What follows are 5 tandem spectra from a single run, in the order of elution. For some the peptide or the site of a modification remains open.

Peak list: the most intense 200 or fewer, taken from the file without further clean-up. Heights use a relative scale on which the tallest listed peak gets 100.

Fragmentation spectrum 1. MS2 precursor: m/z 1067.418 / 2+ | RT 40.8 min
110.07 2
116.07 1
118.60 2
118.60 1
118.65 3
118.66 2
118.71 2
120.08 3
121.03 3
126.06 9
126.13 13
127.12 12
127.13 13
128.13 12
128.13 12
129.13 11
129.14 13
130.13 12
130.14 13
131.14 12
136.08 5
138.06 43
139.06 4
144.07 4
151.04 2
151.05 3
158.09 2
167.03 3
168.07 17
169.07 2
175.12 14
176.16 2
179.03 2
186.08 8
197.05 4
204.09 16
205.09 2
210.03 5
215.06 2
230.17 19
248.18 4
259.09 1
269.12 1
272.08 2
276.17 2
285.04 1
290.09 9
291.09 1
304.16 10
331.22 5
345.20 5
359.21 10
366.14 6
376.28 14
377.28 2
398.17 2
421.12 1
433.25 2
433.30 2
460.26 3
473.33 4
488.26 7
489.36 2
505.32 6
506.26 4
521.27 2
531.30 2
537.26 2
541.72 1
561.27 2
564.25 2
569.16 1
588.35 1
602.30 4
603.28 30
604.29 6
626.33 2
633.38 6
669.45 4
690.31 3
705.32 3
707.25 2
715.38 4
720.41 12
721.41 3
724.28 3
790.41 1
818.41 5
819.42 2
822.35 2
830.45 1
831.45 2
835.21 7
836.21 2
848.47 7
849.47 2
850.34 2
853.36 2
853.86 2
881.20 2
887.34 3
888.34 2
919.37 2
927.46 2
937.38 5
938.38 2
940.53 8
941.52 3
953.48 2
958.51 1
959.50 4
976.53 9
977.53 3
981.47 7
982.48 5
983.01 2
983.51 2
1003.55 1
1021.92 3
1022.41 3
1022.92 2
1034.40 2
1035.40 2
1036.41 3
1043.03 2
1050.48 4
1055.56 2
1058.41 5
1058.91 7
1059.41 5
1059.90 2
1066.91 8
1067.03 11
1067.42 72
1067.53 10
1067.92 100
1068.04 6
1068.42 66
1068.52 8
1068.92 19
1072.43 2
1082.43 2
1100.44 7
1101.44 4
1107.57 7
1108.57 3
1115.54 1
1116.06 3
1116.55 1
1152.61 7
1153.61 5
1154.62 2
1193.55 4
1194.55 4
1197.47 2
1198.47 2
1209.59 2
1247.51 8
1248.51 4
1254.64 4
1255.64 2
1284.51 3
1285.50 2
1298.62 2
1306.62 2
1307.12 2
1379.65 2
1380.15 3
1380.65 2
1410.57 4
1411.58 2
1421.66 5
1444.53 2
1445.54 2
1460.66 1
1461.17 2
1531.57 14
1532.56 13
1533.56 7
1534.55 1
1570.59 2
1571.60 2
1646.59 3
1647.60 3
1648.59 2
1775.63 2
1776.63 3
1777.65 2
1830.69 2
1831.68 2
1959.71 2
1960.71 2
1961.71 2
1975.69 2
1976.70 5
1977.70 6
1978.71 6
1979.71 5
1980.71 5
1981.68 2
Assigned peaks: 120.08 [F immonium], 126.13 [tag reporter], 127.12 [tag reporter], 127.13 [tag reporter], 128.13 [tag reporter], 128.13 [tag reporter], 129.13 [tag reporter], 129.14 [tag reporter], 130.13 [tag reporter], 130.14 [tag reporter], 131.14 [tag reporter], 136.08 [Y immonium], 158.09 [y1-NH3], 175.12 [y1], 230.17 [whole tag], 304.16 [y2], 331.22 [a1], 359.21 [b1], 421.12 [int. C[Carbamidomethyl]ME], 460.26 [a2], 488.26 [b2], 564.25 [y4], 603.28 [b3], 604.29 [b3 13C], 690.31 [b4], 707.25 [y5-NH3], 724.28 [y5], 822.35 [a5], 850.34 [b5], 887.34 [y6], 919.37 [b6-H2O], 937.38 [b6], 938.38 [b6 13C], 1034.40 [y7], 1035.40 [y7 13C], 1058.41 [prec-H2O++], 1058.91 [prec-NH3++], 1059.41 [prec-NH3++ 13C], 1059.90 [prec-NH3++ 13C2], 1067.42 [prec++], 1067.92 [prec++ 13C], 1068.42 [prec++ 13C2], 1068.92 [prec++ 13C3], 1082.43 [b7-H2O], 1100.44 [b7], 1101.44 [b7 13C], 1197.47 [y8], 1198.47 [y8 13C], 1247.51 [b8], 1248.51 [b8 13C], 1284.51 [y9], 1410.57 [b9], 1411.58 [b9 13C], 1444.53 [y10], 1445.54 [y10 13C], 1531.57 [y11], 1532.56 [y11 13C], 1533.56 [y11 13C2], 1646.59 [y12], 1647.60 [y12 13C], 1648.59 [y12 13C2], 1775.63 [y13], 1776.63 [y13 13C], 1777.65 [y13 13C2], 1830.69 [b12], 1831.68 [b12 13C]
Candidate peptides: {"[TMT6plex]-EEDSC[Carbamidomethyl]SYFYC[Carbamidomethyl]MEER": 0.90}

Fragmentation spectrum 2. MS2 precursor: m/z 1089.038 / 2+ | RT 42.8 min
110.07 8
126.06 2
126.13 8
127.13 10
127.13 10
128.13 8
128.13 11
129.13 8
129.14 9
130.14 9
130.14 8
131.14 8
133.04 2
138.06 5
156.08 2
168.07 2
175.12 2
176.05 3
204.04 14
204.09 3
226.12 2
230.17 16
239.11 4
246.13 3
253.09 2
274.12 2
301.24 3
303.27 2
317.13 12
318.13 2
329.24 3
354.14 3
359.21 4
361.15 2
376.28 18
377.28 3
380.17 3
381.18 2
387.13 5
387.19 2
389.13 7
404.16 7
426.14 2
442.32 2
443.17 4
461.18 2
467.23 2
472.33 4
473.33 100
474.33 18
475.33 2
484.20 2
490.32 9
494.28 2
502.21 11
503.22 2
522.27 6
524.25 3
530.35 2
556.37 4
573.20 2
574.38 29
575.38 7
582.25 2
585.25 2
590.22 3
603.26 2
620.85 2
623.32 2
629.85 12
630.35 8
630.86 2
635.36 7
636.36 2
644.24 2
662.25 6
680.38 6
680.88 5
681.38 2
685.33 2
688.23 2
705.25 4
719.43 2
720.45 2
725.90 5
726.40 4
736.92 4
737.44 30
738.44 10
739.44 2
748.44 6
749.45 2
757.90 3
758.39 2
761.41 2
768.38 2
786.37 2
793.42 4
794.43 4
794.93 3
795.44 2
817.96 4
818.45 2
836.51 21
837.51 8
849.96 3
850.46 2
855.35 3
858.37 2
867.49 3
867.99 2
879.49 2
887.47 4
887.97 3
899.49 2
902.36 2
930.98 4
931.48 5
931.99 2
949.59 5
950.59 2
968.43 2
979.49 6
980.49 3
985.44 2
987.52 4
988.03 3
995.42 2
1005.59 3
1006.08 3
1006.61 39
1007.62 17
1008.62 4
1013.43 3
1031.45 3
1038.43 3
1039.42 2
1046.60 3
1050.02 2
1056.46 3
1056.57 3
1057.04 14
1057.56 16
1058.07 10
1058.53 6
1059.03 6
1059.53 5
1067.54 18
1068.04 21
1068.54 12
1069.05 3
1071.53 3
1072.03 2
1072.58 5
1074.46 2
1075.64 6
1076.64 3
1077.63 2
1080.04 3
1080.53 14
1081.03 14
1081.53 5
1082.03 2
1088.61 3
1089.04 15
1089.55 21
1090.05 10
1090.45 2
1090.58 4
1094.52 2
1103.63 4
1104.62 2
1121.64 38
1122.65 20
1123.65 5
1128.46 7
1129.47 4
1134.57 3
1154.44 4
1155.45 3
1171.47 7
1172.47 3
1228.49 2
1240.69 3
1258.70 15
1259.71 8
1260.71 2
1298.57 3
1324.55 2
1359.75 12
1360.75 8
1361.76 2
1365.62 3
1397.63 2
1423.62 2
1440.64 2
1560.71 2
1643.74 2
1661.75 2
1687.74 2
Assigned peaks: 126.13 [tag reporter], 127.13 [tag reporter], 127.13 [tag reporter], 128.13 [tag reporter], 128.13 [tag reporter], 129.13 [tag reporter], 129.14 [tag reporter], 130.14 [tag reporter], 130.14 [tag reporter], 131.14 [tag reporter], 230.17 [whole tag], 359.21 [b1], 376.28 [y1], 377.28 [y1 13C], 490.32 [y2], 494.28 [a2], 522.27 [b2], 635.36 [b3], 636.36 [b3 13C], 720.45 [a4], 748.44 [b4], 749.45 [b4 13C], 793.42 [y5], 879.49 [b5], 979.49 [y7], 980.49 [y7 13C], 1094.52 [y8], 1134.57 [b8-CH4SO], 1298.57 [y10], 1365.62 [y11-CH4SO], 1687.74 [b13]
Candidate peptides: {"[TMT6plex]-EYLIMGM[Oxidation]DGETSDNK[TMT6plex]": 0.70, "[TMT6plex]-EYLIM[Oxidation]GMDGETSDNK[TMT6plex]": 0.20}

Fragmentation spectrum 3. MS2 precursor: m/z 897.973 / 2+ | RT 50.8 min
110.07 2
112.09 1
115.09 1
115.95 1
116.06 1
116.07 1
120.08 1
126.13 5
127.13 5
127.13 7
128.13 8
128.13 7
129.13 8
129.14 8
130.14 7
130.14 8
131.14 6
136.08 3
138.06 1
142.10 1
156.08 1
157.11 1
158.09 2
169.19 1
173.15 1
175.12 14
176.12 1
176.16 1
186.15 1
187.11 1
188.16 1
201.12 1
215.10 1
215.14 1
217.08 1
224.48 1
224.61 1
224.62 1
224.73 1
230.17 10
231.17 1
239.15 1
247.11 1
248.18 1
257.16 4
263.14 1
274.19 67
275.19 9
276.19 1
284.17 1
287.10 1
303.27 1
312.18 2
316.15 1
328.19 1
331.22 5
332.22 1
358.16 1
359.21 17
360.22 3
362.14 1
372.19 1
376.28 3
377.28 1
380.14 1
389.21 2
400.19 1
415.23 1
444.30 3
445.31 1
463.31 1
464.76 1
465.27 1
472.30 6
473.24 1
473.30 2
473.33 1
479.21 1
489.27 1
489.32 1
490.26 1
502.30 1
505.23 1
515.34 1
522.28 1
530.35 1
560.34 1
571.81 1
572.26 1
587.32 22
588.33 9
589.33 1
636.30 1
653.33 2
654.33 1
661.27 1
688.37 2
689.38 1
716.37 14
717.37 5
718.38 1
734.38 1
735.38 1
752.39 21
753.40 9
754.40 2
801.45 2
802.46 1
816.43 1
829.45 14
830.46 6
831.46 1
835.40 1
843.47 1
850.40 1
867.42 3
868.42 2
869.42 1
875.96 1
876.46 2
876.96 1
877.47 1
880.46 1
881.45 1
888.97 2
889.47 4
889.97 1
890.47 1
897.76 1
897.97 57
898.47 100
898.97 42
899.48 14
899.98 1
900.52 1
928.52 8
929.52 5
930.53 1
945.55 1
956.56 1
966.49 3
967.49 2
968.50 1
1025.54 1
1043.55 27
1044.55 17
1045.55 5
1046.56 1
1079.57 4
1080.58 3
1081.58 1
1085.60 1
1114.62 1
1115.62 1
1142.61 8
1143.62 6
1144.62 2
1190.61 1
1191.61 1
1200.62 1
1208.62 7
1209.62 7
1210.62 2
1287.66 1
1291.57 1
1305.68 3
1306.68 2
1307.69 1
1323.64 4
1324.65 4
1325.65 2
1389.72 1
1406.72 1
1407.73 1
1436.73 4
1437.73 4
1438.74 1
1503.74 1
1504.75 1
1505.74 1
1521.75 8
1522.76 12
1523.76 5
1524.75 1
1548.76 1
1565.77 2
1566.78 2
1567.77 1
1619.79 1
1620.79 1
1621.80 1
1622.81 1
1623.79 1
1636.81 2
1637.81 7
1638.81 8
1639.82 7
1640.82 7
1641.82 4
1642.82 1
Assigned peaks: 112.09 [R-NH3 immonium], 126.13 [tag reporter], 127.13 [tag reporter], 127.13 [tag reporter], 128.13 [tag reporter], 128.13 [tag reporter], 129.13 [tag reporter], 129.14 [tag reporter], 130.14 [tag reporter], 130.14 [tag reporter], 131.14 [tag reporter], 136.08 [Y immonium], 157.11 [y1-H2O], 158.09 [y1-NH3], 175.12 [y1], 176.12 [y1 13C], 187.11 [int. VD-CO], 215.10 [int. VD], 217.08 [int. TD], 230.17 [whole tag], 231.17 [whole tag 13C], 257.16 [y2-NH3], 263.14 [int. VY], 274.19 [y2], 275.19 [y2 13C], 276.19 [y2 13C2], 316.15 [int. TDV], 328.19 [int. LVD], 331.22 [a1], 332.22 [a1 13C], 358.16 [int. IDE], 359.21 [b1], 360.22 [b1 13C], 362.14 [int. YTD-H2O], 372.19 [y3-NH3], 380.14 [int. YTD], 389.21 [y3], 444.30 [a2], 445.31 [a2 13C], 472.30 [b2], 473.24 [y4-NH3], 473.30 [b2 13C], 479.21 [int. DVYT], 490.26 [y4], 587.32 [b3], 588.33 [b3 13C], 589.33 [b3 13C2], 636.30 [y5-NH3], 653.33 [y5], 654.33 [y5 13C], 688.37 [a4], 689.38 [a4 13C], 716.37 [b4], 717.37 [b4 13C], 718.38 [b4 13C2], 734.38 [y6-H2O], 752.39 [y6], 753.40 [y6 13C], 754.40 [y6 13C2], 801.45 [a5], 802.46 [a5 13C], 829.45 [b5], 830.46 [b5 13C], 831.46 [b5 13C2], 850.40 [y7-NH3], 867.42 [y7], 868.42 [y7 13C], 869.42 [y7 13C2], 888.97 [prec-H2O++], 889.47 [prec-H2O++ 13C], 889.97 [prec-H2O++ 13C2], 890.47 [prec-H2O++ 13C3], 897.97 [prec++], 898.47 [prec++ 13C], 898.97 [prec++ 13C2], 899.48 [prec++ 13C3], 900.52 [a6], 928.52 [b6], 929.52 [b6 13C], 930.53 [b6 13C2], 966.49 [y8], 967.49 [y8 13C], 968.50 [y8 13C2], 1025.54 [b7-H2O], 1043.55 [b7], 1044.55 [b7 13C], 1045.55 [b7 13C2], 1046.56 [b7 13C3], 1079.57 [y9], 1080.58 [y9 13C], 1081.58 [y9 13C2], 1114.62 [a8], 1115.62 [a8 13C], 1142.61 [b8], 1143.62 [b8 13C], 1144.62 [b8 13C2], 1190.61 [y10-H2O], 1191.61 [y10-H2O 13C], 1208.62 [y10], 1209.62 [y10 13C], 1210.62 [y10 13C2], 1287.66 [b9-H2O], 1305.68 [b9], 1306.68 [b9 13C], 1307.69 [b9 13C2], 1323.64 [y11], 1324.65 [y11 13C], 1325.65 [y11 13C2], 1406.72 [b10], 1407.73 [b10 13C], 1436.73 [y12], 1437.73 [y12 13C], 1438.74 [y12 13C2], 1503.74 [b11-H2O], 1504.75 [b11-H2O 13C], 1505.74 [b11-H2O 13C2], 1521.75 [b11], 1522.76 [b11 13C], 1523.76 [b11 13C2]
Candidate peptides: {"[TMT6plex]-EIDELVDVYTDVR": 0.99}

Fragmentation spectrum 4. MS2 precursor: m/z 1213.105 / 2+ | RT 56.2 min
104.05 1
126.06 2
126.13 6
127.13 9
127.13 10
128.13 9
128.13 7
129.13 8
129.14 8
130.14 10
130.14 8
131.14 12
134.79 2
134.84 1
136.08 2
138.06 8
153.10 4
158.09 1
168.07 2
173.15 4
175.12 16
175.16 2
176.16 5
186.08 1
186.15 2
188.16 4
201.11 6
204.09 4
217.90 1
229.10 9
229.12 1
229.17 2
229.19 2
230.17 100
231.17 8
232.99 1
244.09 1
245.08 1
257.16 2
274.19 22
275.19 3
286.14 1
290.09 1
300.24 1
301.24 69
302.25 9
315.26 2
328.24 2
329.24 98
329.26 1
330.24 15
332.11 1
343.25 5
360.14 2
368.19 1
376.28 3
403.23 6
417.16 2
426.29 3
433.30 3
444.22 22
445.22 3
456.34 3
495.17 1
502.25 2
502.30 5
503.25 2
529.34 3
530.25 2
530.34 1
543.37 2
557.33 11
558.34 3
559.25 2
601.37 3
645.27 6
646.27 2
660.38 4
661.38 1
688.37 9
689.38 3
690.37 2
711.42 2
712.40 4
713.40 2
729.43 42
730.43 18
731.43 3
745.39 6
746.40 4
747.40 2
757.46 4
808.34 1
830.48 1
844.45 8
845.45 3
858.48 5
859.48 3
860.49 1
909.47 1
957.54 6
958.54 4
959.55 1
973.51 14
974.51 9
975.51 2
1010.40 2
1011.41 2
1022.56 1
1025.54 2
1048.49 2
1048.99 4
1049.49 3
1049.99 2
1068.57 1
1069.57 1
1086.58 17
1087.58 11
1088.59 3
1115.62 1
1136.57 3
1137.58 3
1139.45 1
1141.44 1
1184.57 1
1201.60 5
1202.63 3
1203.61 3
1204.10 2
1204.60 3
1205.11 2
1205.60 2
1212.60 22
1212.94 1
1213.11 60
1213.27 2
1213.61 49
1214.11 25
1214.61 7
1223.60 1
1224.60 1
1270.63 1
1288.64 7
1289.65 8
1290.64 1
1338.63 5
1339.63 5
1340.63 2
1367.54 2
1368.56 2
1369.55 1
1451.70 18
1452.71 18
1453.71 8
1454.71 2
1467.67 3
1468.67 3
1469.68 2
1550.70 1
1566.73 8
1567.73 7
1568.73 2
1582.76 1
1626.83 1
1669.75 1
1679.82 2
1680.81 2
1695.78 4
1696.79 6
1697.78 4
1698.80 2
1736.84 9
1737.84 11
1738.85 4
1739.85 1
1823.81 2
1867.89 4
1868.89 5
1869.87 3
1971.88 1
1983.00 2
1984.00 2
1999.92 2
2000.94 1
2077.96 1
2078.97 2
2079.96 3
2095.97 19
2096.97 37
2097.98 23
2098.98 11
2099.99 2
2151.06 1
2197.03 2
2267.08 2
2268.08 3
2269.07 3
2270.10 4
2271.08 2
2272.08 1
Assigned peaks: 126.13 [tag reporter], 127.13 [tag reporter], 127.13 [tag reporter], 128.13 [tag reporter], 128.13 [tag reporter], 129.13 [tag reporter], 129.14 [tag reporter], 130.14 [tag reporter], 130.14 [tag reporter], 131.14 [tag reporter], 136.08 [Y immonium], 158.09 [y1-NH3], 175.12 [y1], 230.17 [whole tag], 231.17 [whole tag 13C], 315.26 [a1], 343.25 [b1], 444.22 [y4], 445.22 [y4 13C], 456.34 [b2], 543.37 [b3], 757.46 [b5], 1115.62 [b8], 1626.83 [b12]
Candidate peptides: {"[TMT6plex]-LISVDTEQSNFYLQNGPDR": 0.90}

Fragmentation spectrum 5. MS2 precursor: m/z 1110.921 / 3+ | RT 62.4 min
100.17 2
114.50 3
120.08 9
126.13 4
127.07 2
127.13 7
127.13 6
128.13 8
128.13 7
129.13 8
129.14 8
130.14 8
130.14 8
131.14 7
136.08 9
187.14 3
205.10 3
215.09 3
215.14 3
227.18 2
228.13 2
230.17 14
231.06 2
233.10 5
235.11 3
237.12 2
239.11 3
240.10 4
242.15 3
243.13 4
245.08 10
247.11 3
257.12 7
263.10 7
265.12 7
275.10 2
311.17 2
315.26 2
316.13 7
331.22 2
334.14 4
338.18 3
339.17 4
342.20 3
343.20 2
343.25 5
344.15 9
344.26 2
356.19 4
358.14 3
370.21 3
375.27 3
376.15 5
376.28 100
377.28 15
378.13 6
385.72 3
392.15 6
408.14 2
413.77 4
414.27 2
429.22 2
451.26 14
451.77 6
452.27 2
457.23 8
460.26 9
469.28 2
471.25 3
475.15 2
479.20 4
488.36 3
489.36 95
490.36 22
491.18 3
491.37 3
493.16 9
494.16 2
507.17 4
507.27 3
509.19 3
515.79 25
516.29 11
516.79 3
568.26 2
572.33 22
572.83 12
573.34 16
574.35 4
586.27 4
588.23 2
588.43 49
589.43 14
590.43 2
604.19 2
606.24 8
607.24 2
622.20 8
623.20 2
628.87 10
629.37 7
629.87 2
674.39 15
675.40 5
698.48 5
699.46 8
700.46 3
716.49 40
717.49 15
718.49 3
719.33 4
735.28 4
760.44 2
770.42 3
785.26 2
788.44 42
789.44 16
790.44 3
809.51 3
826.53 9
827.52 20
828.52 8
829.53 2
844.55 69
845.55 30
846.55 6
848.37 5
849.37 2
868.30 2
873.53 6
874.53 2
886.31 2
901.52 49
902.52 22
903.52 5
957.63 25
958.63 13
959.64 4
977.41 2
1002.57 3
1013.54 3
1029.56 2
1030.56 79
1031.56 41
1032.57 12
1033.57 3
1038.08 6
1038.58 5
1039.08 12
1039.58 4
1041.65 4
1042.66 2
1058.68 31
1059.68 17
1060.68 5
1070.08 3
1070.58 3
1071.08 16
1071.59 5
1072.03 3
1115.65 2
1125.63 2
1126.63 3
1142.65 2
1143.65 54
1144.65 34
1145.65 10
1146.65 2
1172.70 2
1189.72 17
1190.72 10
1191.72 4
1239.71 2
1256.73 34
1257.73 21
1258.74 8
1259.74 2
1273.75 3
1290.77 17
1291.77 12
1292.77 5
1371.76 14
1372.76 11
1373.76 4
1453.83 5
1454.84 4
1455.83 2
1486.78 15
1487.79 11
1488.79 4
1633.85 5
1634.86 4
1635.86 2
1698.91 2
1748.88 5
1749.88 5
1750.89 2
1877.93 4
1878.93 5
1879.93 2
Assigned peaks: 120.08 [F immonium], 126.13 [tag reporter], 127.13 [tag reporter], 127.13 [tag reporter], 128.13 [tag reporter], 128.13 [tag reporter], 129.13 [tag reporter], 129.14 [tag reporter], 130.14 [tag reporter], 130.14 [tag reporter], 131.14 [tag reporter], 136.08 [Y immonium], 187.14 [int. LT-CO], 205.10 [int. TM-CO], 215.09 [int. TM-H2O], 215.14 [int. LT], 227.18 [int. LL], 228.13 [int. NI], 230.17 [whole tag], 231.06 [int. DD], 233.10 [int. TM], 235.11 [int. DF-CO], 237.12 [int. YT-CO], 242.15 [int. IQ], 243.13 [int. EL], 245.08 [int. DE], 247.11 [int. YT-H2O], 257.12 [int. QQ], 263.10 [int. DF], 265.12 [int. YT], 316.13 [int. TMT-H2O], 331.22 [b1], 334.14 [int. TMT], 342.20 [int. LLD], 343.20 [int. TIQ], 344.15 [int. LDD], 356.19 [int. QQV], 370.21 [int. IQQ], 376.28 [y1], 377.28 [y1 13C], 378.13 [int. DDF], 392.15 [int. FDE], 408.14 [int. DEY], 457.23 [int. LLDD], 460.26 [b2], 469.28 [int. IQQV], 489.36 [y2], 490.36 [y2 13C], 491.37 [y2 13C2], 493.16 [int. DDFD], 494.16 [int. DDFD 13C], 507.17 [int. DFDE], 509.19 [int. DEYT], 573.34 [b3], 574.35 [b3 13C], 588.43 [y3], 589.43 [y3 13C], 590.43 [y3 13C2], 674.39 [b4], 675.40 [b4 13C], 698.48 [y4-H2O], 699.46 [y4-NH3], 700.46 [y4-NH3 13C], 716.49 [y4], 717.49 [y4 13C], 718.49 [y4 13C2], 760.44 [a5], 770.42 [b5-H2O], 788.44 [b5], 789.44 [b5 13C], 790.44 [b5 13C2], 827.52 [y5-NH3], 828.52 [y5-NH3 13C], 829.53 [y5-NH3 13C2], 844.55 [y5], 845.55 [y5 13C], 846.55 [y5 13C2], 873.53 [a6], 874.53 [a6 13C], 901.52 [b6], 902.52 [b6 13C], 903.52 [b6 13C2], 957.63 [y6], 958.63 [y6 13C], 959.64 [y6 13C2], 1002.57 [a7], 1013.54 [b7-NH3], 1030.56 [b7], 1031.56 [b7 13C], 1032.57 [b7 13C2], 1033.57 [b7 13C3], 1041.65 [y7-NH3], 1042.66 [y7-NH3 13C], 1058.68 [y7], 1059.68 [y7 13C], 1060.68 [y7 13C2], 1115.65 [a8], 1125.63 [b8-H2O], 1126.63 [b8-NH3], 1143.65 [b8], 1144.65 [b8 13C], 1145.65 [b8 13C2], 1146.65 [b8 13C3], 1172.70 [y8-NH3], 1189.72 [y8], 1190.72 [y8 13C], 1191.72 [y8 13C2], 1239.71 [b9-NH3], 1256.73 [b9], 1257.73 [b9 13C], 1258.74 [b9 13C2], 1259.74 [b9 13C3], 1273.75 [y9-NH3], 1290.77 [y9], 1291.77 [y9 13C], 1292.77 [y9 13C2], 1371.76 [b10], 1372.76 [b10 13C], 1373.76 [b10 13C2], 1453.83 [y10], 1454.84 [y10 13C], 1455.83 [y10 13C2], 1486.78 [b11], 1487.79 [b11 13C], 1488.79 [b11 13C2], 1633.85 [b12], 1634.86 [b12 13C], 1635.86 [b12 13C2], 1748.88 [b13], 1749.88 [b13 13C], 1750.89 [b13 13C2], 1877.93 [b14], 1878.93 [b14 13C], 1879.93 [b14 13C2]
Candidate peptides: {"[TMT6plex]-TELTNIELLDDFDEYTMTIQQVIK[TMT6plex]": 0.99}

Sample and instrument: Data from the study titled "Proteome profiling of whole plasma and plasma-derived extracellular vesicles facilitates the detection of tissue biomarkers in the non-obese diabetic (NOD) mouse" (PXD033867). The sample was obtained from Mus musculus. Plasma depleted of albumin, transferrin and IgG, TMT 10-plex labelled, peptides fractionated by HiRIEF (IPG 3-10), then LC-MS/MS on Q Exactive HF. Sample details: strain: NOD; fraction: HiRIEF fraction 02. Proteolysis was carried out with trypsin. Acquisition details: instrument Q Exactive HF, fragmentation HCD.